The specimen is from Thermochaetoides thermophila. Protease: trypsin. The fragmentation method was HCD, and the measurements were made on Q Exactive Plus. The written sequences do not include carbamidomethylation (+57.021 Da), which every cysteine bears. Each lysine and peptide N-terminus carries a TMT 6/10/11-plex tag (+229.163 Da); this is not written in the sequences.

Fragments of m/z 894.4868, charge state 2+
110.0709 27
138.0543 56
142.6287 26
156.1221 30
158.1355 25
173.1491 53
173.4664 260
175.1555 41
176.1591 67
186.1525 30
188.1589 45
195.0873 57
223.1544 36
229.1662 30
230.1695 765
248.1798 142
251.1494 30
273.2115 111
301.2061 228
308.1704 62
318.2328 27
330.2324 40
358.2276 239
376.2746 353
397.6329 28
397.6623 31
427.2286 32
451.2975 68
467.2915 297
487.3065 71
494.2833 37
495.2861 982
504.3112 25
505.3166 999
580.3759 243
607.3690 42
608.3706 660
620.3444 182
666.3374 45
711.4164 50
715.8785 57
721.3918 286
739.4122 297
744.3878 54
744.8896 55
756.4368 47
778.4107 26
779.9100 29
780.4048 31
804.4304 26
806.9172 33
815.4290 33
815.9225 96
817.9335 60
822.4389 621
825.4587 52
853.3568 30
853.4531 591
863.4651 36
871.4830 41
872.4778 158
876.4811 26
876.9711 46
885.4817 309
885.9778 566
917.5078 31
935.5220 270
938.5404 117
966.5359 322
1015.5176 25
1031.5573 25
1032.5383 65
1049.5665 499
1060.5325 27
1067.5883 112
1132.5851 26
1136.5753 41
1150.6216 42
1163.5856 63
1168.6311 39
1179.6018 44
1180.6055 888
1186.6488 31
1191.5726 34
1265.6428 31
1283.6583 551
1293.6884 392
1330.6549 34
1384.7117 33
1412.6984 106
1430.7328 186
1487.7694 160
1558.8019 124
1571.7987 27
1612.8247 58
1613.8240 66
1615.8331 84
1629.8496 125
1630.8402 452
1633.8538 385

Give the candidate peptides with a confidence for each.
{"AGHIMNITTDEK": "99%"}

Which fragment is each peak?
- y(1), 376.2746
- y(2), 505.3166
- y(3), 620.3444
- y(4), 721.3918
- y(5), 822.4389
- y(6), 935.5220
- y(7), 1049.5665
- y(8), 1180.6055
- y(9), 1293.6884
- y(10)++, 715.8785
- y(11), 1487.7694
- y(11)++, 744.3878
- b(1), 301.2061
- b(2), 358.2276
- b(3), 495.2861
- b(4), 608.3706
- b(5), 739.4122
- b(6), 853.4531
- b(6)++, 427.2286
- b(7), 966.5359
- b(8), 1067.5883
- b(9), 1168.6311
- b(10), 1283.6583
- b(11), 1412.6984
- y(2)-H2O, 487.3065
- y(5)-H2O, 804.4304
- y(6)-H2O, 917.5078
- y(7)-H2O, 1031.5573
- y(7)-NH3, 1032.5383
- y(8)-NH3, 1163.5856
- b(9)-H2O, 1150.6216
- b(10)-H2O, 1265.6428
- a(1), 273.2115
- a(2), 330.2324
- a(3), 467.2915
- a(4), 580.3759
- a(5), 711.4164
- a(6), 825.4587
- a(7), 938.5404
- a(11), 1384.7117
- precursor-H2O++, 885.4817
- precursor-NH3++, 885.9778
- internal GH, 195.0873
- internal HI-CO, 223.1544
- internal HI, 251.1494
- internal GHI, 308.1704
- H immonium, 110.0709
- tag ion, 230.1695
- y(11)++ M+1, 744.8896

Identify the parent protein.
Pyruvate kinase (CTHT_0017880, G0S2N6, Chaetomium thermophilum), residues 118 to 129.

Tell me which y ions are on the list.
y1, y2, y3, y4, y5, y6, y7, y8, y9, y10 and y11.